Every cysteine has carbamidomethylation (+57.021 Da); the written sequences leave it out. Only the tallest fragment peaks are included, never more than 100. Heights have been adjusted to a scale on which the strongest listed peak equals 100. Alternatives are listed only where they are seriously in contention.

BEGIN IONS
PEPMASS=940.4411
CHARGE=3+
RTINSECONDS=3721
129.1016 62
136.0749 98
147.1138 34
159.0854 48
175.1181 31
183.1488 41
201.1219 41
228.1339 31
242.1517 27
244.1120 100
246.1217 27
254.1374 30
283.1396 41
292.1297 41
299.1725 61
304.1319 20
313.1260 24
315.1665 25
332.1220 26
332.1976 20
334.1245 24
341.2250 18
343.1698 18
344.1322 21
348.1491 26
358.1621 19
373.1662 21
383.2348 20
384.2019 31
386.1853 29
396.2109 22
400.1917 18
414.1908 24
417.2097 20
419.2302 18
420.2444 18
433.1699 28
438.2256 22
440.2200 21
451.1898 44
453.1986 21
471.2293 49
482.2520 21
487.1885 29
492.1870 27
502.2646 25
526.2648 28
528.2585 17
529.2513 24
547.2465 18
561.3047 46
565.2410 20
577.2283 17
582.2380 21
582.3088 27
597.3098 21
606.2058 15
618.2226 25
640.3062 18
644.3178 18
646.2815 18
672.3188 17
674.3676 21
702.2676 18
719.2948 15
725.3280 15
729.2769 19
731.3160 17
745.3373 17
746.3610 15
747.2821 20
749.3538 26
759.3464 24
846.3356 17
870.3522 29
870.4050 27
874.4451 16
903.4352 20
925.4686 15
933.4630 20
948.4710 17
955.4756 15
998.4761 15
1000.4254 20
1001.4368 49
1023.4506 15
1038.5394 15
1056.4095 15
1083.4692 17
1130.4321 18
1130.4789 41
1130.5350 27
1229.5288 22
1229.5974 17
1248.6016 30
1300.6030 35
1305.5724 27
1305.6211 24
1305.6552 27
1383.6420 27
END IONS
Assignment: FVHPCTQMEVATIGGEECVLGLTDR
Est. probability: 90%
Could also be: nothing close
Modifications: only the fixed ones | Elemental formula: C119H191N33O40S3 | Calculated mass: 2818.3088 Da | Error: -2.6 ppm | Share of listed intensity explained: 15% | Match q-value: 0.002 | Protein: Elongator complex protein 1 (Elp1, Q7TT37) | Protein's organism: Mus musculus | Order not shown by the fragments: F1-H3, P4-Q7, T12-I13, G15-L20, G21-D24
Interpreted peaks:
| m/z | ion |
|---|---|
| 175.1181 | y1 |
| 561.3047 | y5 |
| 1248.6016 | y11 |
| 1305.6211 | y12 |
| 384.2019 | b3 |
| 870.4050 | b7 |
| 1001.4368 | b8 |
| 1130.4789 | b9 |
| 1229.5288 | b10 |
| 1300.6030 | b11 |
| 644.3178 | y12-H2O²⁺ |
| 1383.6420 | b12-H2O |
| 749.3538 | b13-NH3²⁺ |

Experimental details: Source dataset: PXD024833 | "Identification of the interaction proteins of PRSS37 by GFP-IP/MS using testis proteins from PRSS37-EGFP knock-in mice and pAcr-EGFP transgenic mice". Taxon: Mus musculus. The digest was prepared with trypsin. Data were collected on TripleTOF 5600.